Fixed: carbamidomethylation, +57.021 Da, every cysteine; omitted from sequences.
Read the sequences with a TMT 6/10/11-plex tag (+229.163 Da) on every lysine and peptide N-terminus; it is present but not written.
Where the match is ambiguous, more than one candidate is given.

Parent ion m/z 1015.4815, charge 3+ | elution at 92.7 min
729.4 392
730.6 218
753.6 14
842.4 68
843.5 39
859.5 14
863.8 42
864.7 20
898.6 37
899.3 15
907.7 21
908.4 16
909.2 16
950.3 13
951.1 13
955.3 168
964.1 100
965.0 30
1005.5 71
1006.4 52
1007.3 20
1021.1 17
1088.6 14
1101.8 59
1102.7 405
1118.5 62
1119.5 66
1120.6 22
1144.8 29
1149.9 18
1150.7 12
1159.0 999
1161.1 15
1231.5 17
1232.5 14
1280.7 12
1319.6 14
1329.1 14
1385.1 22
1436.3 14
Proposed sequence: HSFEECCTSSSGQSIIYIPQDITR - 0.90
Formula: C126[13C]4H203N34[15N]O45S2
Calculated monoisotopic mass: 3043.4218 Da
Precursor mass error: +0.3 ppm
Cleavages seen: 6 of 23
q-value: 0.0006
From protein: Inositol polyphosphate-4-phosphatase type I A (Inpp4a, Q9EPW0)
Residues: 388-411
Precursor neutral mass: 3043.423 Da
Residues the ladder does not order: H1-Q13, S14-I15, P19-I22, T23-R24
Fragment assignments:
729.4 392 y6
730.6 218 n/a
753.6 14 n/a
842.4 68 y7
843.5 39 y7 iso1
859.5 14 n/a
863.8 42 b13(2+)
864.7 20 n/a
898.6 37 n/a
899.3 15 n/a
907.7 21 n/a
908.4 16 n/a
909.2 16 n/a
950.3 13 n/a
951.1 13 n/a
955.3 168 b15-H2O(2+) or b15-NH3(2+)
964.1 100 b15(2+)
965.0 30 n/a
1005.5 71 y8
1006.4 52 y8 iso1
1007.3 20 n/a
1021.1 17 n/a
1088.6 14 n/a
1101.8 59 n/a
1102.7 405 n/a
1118.5 62 y9
1119.5 66 n/a
1120.6 22 n/a
1144.8 29 n/a
1149.9 18 n/a
1150.7 12 n/a
1159.0 999 b18(2+)
1161.1 15 n/a
1231.5 17 n/a
1232.5 14 n/a
1280.7 12 n/a
1319.6 14 n/a
1329.1 14 n/a
1385.1 22 b22(2+)
1436.3 14 n/a

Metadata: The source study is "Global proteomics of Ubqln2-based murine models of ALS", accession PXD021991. The study's record names Homo sapiens and Mus musculus. Sample conditions: material: hippocampus; tmt channels: Ubqln2 knockout and wild type littermates mixed; method: TMT10-plex SPS-MS3, Orbitrap Fusion; fraction: 2. The peptides result from digestion with trypsin. Fragmentation: CID. Fragment masses are of low resolution, good to about 0.5 m/z.